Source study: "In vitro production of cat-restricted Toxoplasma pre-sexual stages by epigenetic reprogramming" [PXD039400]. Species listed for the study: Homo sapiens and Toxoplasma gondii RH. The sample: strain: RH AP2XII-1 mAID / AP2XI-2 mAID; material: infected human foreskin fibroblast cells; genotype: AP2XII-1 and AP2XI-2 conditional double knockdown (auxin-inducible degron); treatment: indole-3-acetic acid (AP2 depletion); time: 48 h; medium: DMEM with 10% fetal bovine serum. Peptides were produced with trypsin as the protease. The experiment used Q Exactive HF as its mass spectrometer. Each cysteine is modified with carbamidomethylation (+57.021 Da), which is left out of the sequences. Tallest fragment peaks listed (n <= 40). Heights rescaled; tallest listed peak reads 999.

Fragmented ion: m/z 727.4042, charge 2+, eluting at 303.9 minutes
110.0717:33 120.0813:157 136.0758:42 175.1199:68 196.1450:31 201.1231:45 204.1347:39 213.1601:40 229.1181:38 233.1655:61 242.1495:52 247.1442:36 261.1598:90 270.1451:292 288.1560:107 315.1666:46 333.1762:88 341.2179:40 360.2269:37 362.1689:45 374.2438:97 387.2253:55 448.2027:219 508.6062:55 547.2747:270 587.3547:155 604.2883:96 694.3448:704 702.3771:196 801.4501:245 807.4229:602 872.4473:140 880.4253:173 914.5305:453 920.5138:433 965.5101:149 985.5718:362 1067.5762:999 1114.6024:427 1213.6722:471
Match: SSLVFLLFVDEGK 0.99
Monoisotopic mass: 1452.7864 Da; Intensity explained: 58%; Cleavages seen: 9 of 12; Order taken from the database: S1-L3, G12-K13
Matched peaks: 204.1347 is y2, 333.1762 is y3, 448.2027 is y4, 547.2747 is y5, 694.3448 is y6, 807.4229 is y7, 920.5138 is y8, 1067.5762 is y9, 288.1560 is b3, 387.2253 is b4, 315.1666 is y3-H2O, 270.1451 is b3-H2O, 201.1231 is internal-SL, 213.1601 is internal-LV, 233.1655 is internal-FL-CO, 247.1442 is internal-VF, 261.1598 is internal-FL, 360.2269 is internal-LVF, 362.1689 is internal-FVD, 374.2438 is internal-FLL, 120.0813 is imm F